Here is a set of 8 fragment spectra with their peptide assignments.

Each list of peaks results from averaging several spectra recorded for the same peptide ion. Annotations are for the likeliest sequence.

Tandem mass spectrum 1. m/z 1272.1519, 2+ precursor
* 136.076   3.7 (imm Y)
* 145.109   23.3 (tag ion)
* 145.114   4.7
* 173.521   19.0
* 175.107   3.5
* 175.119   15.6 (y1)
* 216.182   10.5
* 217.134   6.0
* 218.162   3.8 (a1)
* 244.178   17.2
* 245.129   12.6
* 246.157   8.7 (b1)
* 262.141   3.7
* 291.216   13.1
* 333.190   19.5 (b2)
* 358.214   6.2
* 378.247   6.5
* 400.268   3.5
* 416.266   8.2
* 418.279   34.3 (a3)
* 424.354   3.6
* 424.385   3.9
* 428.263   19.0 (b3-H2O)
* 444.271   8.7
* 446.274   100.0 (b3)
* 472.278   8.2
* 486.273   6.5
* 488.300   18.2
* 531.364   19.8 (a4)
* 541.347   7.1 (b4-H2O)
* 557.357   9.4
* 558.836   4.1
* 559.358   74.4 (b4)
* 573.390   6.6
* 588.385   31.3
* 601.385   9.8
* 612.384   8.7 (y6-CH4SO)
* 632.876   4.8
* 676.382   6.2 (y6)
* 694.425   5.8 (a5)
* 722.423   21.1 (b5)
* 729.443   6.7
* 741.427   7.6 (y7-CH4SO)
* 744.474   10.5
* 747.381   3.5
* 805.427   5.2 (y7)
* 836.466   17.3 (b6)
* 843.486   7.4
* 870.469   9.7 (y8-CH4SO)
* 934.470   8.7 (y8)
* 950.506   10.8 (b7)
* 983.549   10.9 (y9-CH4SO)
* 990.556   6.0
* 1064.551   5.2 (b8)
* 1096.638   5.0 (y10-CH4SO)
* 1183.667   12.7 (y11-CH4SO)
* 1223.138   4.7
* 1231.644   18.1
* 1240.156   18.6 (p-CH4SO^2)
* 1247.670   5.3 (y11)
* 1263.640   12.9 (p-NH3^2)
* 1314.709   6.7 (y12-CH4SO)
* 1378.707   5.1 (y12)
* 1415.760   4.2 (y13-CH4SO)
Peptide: [iTRAQ4plex]-TSLLYNNNTMSIIEEALM[Oxidation]GIR
Assignment confidence: confident
Mods: an iTRAQ 4-plex tag on the N-terminus and oxidation on M18; Stretches of unproven order: S11-I13, A16-I20

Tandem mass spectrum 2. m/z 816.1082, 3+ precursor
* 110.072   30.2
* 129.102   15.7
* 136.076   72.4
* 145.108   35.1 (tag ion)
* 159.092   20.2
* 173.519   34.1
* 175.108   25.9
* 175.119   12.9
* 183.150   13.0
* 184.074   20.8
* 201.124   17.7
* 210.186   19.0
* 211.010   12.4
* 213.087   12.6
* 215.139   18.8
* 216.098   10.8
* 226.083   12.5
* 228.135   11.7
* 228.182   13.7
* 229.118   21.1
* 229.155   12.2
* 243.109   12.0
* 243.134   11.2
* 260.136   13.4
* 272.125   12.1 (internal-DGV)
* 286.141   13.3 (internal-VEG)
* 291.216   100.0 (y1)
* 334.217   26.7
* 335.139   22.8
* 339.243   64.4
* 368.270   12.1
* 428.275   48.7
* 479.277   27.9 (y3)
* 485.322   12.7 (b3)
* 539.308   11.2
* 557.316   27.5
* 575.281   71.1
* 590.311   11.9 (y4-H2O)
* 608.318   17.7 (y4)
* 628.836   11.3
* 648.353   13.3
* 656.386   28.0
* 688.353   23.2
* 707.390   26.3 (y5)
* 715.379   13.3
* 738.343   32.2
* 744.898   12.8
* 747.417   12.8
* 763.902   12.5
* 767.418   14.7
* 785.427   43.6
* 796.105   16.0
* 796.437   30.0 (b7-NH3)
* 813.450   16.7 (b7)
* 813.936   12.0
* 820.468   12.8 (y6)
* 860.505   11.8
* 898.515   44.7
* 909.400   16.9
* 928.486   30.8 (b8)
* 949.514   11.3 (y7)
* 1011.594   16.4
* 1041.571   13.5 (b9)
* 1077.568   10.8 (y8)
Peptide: [iTRAQ4plex]-VIQGDGVDINTLQEIVEGMK[iTRAQ4plex]
Assignment confidence: confident
Mods: an iTRAQ 4-plex tag on the N-terminus and an iTRAQ 4-plex tag on K20; Stretches of unproven order: V1-Q3, G4-V7, N10-L12, G18-M19

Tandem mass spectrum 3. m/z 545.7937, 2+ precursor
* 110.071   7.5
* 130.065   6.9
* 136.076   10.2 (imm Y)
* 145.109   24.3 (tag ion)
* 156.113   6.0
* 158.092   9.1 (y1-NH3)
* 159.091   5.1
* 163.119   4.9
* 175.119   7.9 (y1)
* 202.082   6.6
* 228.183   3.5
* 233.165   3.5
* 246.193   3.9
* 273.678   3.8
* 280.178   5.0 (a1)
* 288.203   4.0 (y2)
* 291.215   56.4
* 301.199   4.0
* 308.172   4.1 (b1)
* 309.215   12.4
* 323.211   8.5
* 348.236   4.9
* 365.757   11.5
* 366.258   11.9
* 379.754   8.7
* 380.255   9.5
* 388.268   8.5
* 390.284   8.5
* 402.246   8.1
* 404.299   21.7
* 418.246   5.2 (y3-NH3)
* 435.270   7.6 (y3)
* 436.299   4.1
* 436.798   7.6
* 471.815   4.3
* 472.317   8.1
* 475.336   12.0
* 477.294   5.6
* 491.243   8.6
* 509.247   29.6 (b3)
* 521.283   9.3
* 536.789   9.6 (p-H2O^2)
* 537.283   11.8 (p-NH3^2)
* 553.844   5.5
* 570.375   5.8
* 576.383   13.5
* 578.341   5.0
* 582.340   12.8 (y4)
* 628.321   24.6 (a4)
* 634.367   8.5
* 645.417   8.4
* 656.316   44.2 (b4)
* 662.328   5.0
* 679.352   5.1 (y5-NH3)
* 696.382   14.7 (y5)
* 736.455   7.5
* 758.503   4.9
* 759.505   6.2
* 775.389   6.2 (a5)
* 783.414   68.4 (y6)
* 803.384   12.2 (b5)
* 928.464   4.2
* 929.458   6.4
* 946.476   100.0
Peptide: [iTRAQ4plex]-YSNFFLR
Assignment confidence: confident
Mods: an iTRAQ 4-plex tag on the N-terminus; Stretches of unproven order: none

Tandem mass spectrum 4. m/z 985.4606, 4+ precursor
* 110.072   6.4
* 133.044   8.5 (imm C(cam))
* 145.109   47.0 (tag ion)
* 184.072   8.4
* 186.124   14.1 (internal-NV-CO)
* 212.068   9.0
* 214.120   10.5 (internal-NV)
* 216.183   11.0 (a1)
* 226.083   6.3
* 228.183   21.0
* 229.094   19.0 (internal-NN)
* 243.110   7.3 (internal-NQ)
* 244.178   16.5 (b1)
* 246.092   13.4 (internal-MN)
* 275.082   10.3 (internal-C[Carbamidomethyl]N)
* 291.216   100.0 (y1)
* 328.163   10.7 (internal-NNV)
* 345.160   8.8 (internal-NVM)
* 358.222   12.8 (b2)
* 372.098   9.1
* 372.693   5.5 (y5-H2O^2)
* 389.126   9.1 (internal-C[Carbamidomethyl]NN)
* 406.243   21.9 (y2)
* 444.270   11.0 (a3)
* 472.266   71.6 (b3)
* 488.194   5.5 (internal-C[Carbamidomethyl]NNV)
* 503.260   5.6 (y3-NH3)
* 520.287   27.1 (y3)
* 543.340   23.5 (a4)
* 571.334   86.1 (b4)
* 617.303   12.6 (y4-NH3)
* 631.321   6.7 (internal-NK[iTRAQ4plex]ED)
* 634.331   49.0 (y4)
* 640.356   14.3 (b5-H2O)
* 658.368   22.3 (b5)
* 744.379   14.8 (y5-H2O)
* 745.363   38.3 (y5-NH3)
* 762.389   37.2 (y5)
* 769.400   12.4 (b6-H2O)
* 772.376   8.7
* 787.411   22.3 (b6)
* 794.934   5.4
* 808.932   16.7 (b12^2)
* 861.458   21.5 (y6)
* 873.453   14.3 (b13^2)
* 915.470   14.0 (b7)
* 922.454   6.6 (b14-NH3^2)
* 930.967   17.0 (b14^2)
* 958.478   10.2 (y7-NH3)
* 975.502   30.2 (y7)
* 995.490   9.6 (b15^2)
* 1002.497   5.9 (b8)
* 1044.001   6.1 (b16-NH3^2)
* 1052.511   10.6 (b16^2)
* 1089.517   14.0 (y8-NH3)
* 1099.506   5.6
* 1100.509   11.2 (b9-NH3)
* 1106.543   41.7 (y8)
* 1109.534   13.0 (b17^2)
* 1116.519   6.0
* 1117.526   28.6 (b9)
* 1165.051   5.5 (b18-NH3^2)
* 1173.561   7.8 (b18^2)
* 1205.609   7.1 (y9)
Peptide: [iTRAQ4plex]-VNNVSEQSDINK[iTRAQ4plex]EDENNQC[Carbamidomethyl]NNVMNVQNNDK[iTRAQ4plex]
Assignment confidence: confident
Mods: an iTRAQ 4-plex tag on the N-terminus, an iTRAQ 4-plex tag on K12, carbamidomethylation on C19 and an iTRAQ 4-plex tag on K30; Stretches of unproven order: I10-K12, C19-N21

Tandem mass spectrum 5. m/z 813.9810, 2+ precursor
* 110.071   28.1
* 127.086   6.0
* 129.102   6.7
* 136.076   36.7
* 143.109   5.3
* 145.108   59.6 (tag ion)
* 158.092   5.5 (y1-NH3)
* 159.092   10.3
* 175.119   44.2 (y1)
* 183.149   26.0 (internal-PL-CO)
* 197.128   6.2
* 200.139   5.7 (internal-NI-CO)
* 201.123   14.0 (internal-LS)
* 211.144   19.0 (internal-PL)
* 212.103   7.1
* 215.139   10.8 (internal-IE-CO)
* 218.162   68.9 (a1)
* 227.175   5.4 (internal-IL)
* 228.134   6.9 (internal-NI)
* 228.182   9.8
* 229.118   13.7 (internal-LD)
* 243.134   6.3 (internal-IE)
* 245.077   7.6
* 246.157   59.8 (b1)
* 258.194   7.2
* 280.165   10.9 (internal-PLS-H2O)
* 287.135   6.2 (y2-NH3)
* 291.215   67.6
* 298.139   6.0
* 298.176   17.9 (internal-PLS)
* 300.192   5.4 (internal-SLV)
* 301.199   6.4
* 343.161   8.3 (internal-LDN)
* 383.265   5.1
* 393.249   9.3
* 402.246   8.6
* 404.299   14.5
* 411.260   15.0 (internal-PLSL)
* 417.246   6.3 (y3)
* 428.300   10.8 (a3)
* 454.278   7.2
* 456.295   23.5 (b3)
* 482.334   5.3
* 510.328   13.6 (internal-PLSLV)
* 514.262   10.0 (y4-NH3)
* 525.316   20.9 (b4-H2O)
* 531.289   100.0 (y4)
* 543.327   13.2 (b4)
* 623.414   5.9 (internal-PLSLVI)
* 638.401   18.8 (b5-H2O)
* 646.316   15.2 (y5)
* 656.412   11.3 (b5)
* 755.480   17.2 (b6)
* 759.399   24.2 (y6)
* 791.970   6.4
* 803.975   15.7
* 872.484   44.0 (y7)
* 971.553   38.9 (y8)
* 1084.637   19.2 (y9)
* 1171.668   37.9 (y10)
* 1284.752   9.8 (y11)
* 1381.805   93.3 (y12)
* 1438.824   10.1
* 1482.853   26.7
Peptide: [iTRAQ4plex]-TPLSLVILDNIER
Assignment confidence: confident
Mods: an iTRAQ 4-plex tag on the N-terminus; Stretches of unproven order: I11-E12

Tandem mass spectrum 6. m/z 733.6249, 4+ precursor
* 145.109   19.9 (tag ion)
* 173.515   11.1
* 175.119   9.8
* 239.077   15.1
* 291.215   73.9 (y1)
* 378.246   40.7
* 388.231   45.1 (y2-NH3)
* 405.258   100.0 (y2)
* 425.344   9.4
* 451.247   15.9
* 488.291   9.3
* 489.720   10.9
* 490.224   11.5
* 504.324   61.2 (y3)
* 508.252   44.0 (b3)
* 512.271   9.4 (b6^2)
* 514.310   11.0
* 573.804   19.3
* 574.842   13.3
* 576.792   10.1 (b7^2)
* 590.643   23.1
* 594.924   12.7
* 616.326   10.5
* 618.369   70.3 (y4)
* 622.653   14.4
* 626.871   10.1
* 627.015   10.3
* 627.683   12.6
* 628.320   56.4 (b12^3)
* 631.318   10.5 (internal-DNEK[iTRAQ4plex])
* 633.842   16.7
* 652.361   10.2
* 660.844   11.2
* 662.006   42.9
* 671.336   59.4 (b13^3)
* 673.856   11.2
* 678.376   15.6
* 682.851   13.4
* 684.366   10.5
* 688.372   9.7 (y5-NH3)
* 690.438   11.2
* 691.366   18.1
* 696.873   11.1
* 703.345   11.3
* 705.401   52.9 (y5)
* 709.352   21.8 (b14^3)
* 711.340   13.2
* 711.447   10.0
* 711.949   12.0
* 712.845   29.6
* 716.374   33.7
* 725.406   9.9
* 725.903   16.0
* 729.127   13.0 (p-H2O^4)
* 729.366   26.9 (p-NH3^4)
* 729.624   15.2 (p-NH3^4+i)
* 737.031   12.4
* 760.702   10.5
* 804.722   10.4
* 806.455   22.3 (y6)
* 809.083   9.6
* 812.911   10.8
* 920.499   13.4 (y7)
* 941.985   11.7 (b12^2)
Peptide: [iTRAQ4plex]-TFDNEK[iTRAQ4plex]EK[iTRAQ4plex]ETNNENTSNVNK[iTRAQ4plex]
Assignment confidence: confident
Mods: an iTRAQ 4-plex tag on the N-terminus, an iTRAQ 4-plex tag on K6, an iTRAQ 4-plex tag on K8 and an iTRAQ 4-plex tag on K20; Stretches of unproven order: T1-D3, N4-K6, K8-N12

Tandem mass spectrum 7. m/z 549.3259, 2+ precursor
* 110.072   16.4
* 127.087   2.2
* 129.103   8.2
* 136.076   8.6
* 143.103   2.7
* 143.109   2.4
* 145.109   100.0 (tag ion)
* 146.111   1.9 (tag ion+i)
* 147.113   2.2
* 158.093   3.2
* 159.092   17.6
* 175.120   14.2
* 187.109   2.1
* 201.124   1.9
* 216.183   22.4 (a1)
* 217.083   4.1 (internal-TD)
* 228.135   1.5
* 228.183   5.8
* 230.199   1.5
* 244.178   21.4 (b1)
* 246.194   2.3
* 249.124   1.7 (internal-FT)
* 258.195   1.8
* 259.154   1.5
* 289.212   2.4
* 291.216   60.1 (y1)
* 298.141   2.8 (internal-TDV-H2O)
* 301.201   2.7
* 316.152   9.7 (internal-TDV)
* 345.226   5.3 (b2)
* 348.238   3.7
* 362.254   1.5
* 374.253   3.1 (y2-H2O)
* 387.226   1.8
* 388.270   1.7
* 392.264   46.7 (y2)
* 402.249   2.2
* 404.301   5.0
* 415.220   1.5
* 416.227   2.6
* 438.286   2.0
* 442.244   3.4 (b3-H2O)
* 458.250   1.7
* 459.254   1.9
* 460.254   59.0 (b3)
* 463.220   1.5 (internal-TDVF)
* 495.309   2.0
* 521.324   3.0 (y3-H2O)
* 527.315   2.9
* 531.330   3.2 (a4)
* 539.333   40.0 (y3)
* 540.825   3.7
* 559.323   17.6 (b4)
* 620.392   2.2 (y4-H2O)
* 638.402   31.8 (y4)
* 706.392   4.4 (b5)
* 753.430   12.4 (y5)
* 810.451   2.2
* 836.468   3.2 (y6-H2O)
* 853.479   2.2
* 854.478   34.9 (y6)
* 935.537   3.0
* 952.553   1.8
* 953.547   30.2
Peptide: [iTRAQ4plex]-VTDVFTK[iTRAQ4plex]
Assignment confidence: confident
Mods: an iTRAQ 4-plex tag on the N-terminus and an iTRAQ 4-plex tag on K7; Stretches of unproven order: none

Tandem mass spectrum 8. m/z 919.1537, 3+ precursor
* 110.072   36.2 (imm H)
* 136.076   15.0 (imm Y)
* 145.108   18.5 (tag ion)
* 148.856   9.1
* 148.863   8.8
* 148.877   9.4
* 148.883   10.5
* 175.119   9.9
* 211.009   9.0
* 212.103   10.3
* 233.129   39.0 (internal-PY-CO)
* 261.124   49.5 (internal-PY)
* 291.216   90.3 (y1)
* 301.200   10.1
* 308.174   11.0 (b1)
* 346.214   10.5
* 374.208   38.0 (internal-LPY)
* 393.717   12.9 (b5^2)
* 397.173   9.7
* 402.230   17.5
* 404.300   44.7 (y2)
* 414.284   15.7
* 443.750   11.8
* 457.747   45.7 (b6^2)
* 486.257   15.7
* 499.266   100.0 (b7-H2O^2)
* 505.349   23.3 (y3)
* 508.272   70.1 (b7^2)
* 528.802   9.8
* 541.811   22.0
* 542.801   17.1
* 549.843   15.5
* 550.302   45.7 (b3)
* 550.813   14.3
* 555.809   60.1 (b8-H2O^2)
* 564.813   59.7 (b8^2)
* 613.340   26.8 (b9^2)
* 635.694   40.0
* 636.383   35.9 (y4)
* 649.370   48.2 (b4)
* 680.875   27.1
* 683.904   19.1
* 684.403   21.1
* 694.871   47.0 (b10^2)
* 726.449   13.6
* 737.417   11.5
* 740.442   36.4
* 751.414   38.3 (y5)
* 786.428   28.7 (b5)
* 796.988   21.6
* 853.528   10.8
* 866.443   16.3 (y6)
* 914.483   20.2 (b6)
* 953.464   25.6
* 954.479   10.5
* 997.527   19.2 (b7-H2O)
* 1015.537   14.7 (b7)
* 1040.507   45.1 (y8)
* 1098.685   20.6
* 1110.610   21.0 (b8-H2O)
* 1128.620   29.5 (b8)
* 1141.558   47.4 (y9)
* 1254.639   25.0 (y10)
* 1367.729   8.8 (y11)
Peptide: [iTRAQ4plex]-YIEVHQTLPYILTSSDDMTIK[iTRAQ4plex]
Assignment confidence: confident
Mods: an iTRAQ 4-plex tag on the N-terminus and an iTRAQ 4-plex tag on K21; Stretches of unproven order: I2-E3

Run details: Origin (species): Plasmodium falciparum. Fragmentation was carried out by HCD.